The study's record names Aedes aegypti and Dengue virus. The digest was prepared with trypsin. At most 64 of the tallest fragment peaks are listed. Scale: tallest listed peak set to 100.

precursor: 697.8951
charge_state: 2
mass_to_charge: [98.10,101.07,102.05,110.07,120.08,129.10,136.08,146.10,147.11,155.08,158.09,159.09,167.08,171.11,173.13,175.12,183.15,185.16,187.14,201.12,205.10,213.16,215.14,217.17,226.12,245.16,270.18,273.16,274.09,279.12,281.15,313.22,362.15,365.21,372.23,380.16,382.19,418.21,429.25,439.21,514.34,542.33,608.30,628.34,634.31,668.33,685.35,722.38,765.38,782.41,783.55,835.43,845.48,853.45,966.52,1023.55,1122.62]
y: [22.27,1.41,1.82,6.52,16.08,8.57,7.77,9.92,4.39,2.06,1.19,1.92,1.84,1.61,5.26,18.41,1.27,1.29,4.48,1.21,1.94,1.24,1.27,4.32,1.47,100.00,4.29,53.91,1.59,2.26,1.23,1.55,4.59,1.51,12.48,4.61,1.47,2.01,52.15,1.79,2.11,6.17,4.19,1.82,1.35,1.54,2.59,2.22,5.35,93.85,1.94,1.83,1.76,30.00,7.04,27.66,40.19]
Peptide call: [+26.0157]-FVVGLAPGPIQDR
Reliability: 85%
Bond coverage: 9 of 12
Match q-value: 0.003
Species: Aedes aegypti
Precursor neutral mass: 1393.776 Da
Residues the ladder does not order: F1-V2, P9-I10, Q11-D12
Peak identities: imm. Q = 101.07; imm. F = 120.08; a1 = 146.10; internal PG = 155.08; y1-17 = 158.09; internal GL = 171.11; y1 = 175.12; internal APG = 226.12; a2 = 245.16; internal VGL = 270.18; b2 = 273.16; internal PGPI = 365.21; b3 = 372.23; y3 = 418.21; b4 = 429.25; a5 = 514.34; b5 = 542.33; internal PGPIQD = 608.30; y5 = 628.34; y6-17 = 668.33; y6 = 685.35; y7-17 = 765.38; y7 = 782.41; y8-18 = 835.43; y8 = 853.45; y9 = 966.52; y10 = 1023.55; y11 = 1122.62